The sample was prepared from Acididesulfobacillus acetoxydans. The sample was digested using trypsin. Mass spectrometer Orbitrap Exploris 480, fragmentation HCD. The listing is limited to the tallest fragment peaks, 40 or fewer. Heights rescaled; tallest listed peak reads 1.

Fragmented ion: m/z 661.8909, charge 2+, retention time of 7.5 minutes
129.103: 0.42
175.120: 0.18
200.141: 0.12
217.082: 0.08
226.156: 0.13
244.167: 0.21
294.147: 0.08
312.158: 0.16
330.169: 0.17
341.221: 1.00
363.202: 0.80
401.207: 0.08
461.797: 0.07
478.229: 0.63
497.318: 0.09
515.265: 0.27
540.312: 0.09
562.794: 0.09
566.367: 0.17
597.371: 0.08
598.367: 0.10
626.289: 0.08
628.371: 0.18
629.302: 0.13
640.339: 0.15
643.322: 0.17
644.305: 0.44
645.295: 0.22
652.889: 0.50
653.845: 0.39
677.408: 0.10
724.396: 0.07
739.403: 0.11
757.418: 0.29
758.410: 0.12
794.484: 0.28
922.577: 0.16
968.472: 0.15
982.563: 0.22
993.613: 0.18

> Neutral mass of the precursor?
1321.767 Da, which is the difference m/z − 1.00728 multiplied by 2.

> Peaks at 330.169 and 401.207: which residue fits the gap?
The spacing comes out at 71.038. That corresponds to alanine (A), residue mass 71.037.

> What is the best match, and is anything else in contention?
ESIAKVEPKPPK - 0.99

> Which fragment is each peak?
244.17 -> y2 | 341.22 -> y3 | 566.37 -> y5 | 794.48 -> y7 | 922.58 -> y8 | 461.80 -> y8 2+ | 993.61 -> y9 | 497.32 -> y9 2+ | 597.37 -> y11 2+ | 217.08 -> b2 | 330.17 -> b3 | 401.21 -> b4 | 628.37 -> b6 | 757.42 -> b7 | 982.56 -> b9 | 540.31 -> b10 2+ | 129.10 -> y1-H2O | 226.16 -> y2-H2O | 677.41 -> y6-H2O | 312.16 -> b3-H2O | 739.40 -> b7-H2O | 652.89 -> precursor-H2O 2+ | 200.14 -> int. AK